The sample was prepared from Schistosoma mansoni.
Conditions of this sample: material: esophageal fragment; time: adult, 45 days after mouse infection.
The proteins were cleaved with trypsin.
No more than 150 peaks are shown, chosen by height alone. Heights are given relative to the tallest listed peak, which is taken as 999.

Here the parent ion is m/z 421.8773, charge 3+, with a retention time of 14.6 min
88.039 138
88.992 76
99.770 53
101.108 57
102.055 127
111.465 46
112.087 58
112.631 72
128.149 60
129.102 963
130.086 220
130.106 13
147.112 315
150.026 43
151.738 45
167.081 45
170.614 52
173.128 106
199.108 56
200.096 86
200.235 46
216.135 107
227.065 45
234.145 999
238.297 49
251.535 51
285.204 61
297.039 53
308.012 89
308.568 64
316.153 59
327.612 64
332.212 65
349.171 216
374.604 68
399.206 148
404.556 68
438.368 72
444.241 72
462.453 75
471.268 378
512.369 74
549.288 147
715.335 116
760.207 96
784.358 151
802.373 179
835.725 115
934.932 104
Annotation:
  147.112 y(1) +K
  234.145 y(2) +S
  349.171 y(3) +D
  549.288 y(5) +SL
  285.204 b(2) +RK
  471.268 b(4) +AD
  715.335 b(6) +ED
  802.373 b(7) +S
  129.102 y(1)-H2O
  130.086 y(1)-NH3
  216.135 y(2)-H2O
  444.241 y(4)-H2O
  784.358 b(7)-H2O
  316.153 int. DSL
  88.039 immonium D
  101.108 immonium K
  102.055 immonium E
  112.087 immonium R-NH3
  130.106 y(1)-H2O 13C
Top hit: RKADEDSLDSK [99%]
Modified residues: none
Elemental formula: C50H86N16O22
Calculated mass: 1262.6103 Da
Explained intensity: 68%
Neutral mass: 1262.610 Da